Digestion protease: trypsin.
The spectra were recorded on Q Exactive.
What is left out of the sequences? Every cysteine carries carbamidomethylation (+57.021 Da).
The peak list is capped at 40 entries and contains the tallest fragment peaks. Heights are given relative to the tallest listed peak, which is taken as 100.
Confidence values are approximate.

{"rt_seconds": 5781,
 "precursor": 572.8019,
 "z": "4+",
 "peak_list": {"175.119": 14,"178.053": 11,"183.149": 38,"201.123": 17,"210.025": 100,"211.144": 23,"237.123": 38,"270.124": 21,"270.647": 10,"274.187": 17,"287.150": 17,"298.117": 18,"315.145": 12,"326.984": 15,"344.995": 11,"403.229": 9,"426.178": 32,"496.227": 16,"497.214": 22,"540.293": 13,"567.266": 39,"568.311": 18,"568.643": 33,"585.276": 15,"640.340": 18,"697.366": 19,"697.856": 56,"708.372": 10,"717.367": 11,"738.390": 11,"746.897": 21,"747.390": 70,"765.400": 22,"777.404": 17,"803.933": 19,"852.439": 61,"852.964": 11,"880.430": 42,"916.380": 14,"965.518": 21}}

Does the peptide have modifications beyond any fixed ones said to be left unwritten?
Affirmative: deamidation on N9.

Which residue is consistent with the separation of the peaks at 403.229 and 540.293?
Measured gap 137.064 versus residue mass 137.059: a match to histidine (H).

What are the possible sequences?
QWQAAPIVN[Deamidated]GEKLSGPAHEVR
P(correct): 0.98

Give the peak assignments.
y14^2+ = 747.390, y8 = 852.439, y13^2+ = 697.856, b5-18 = 567.266, PI-28 internal = 183.149, y16^3+ = 568.643, b3-17 = 426.178, PI internal = 211.144, b4-17 = 497.214, y7 = 765.400, y9 = 965.518, y15^2+ = 803.933, y12^2+ = 640.340, b2-17 = 298.117, y2 = 274.187, LS internal = 201.123, a2 = 287.150, b7-18 = 777.404, b4-18 = 496.227, b5 = 585.276, y1 = 175.119, y4 = 540.293, b2 = 315.145, y14-18^2+ = 738.390, y6 = 708.372, y4^2+ = 270.647, y3 = 403.229

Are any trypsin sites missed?
missed=1; after K12.

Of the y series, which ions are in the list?
y1, y2, y3, y4, y6, y7, y8, y9, y12, y13, y14, y15 and y16.

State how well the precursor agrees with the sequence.
The error is +3.3 ppm, given a calculated m/z of 572.8000.

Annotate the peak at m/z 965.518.
mz=965.518; ion=y9; description=the last 9 residues (LSGPAHEVR), charge 1+